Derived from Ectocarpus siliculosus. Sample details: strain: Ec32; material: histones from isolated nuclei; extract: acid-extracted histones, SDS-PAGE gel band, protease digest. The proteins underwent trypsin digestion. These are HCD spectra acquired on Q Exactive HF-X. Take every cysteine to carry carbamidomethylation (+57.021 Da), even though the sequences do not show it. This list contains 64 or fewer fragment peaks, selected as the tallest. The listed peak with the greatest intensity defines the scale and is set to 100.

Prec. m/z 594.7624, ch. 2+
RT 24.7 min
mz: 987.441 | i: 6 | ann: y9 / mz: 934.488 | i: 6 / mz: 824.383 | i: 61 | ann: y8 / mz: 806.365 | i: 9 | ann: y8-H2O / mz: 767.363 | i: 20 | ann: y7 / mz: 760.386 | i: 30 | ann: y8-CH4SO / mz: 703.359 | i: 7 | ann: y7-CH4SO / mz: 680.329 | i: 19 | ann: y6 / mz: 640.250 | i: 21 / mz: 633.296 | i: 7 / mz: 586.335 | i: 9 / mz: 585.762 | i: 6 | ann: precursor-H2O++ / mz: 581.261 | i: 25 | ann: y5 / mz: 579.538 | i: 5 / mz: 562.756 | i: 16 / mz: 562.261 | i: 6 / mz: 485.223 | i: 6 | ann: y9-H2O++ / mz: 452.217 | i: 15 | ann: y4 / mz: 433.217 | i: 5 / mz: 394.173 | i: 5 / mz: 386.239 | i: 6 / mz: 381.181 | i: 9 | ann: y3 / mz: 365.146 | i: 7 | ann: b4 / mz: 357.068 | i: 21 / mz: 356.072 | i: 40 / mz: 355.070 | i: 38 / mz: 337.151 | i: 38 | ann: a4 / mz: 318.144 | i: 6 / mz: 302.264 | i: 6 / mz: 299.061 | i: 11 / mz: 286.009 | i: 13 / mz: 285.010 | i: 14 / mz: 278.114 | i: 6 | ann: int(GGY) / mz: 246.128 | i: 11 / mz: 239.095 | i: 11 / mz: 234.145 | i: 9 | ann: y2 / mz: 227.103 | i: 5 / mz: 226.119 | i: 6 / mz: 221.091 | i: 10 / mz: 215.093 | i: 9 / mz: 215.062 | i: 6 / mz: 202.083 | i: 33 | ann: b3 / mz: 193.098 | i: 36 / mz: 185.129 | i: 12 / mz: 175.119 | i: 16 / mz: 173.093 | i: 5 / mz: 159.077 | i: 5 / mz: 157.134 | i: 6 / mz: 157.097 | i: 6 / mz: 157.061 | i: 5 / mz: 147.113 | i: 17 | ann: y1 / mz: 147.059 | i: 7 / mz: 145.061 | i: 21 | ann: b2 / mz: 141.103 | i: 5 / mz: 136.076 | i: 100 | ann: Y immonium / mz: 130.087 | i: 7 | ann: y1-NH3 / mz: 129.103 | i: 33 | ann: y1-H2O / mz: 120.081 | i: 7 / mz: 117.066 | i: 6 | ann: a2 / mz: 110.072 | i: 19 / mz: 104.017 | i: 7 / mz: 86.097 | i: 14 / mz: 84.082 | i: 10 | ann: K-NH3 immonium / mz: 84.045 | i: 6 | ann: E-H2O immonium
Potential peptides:
1. SGGYGSVEAM[+15.9949]SK (99%)
Chemical formula: C48H77N13O20S
Intensity explained: 53%
Bonds covered: 10 of 11
Protein's organism: Ectocarpus siliculosus
Neutral mass: 1187.510 Da
Stretches of unproven order: S1-G2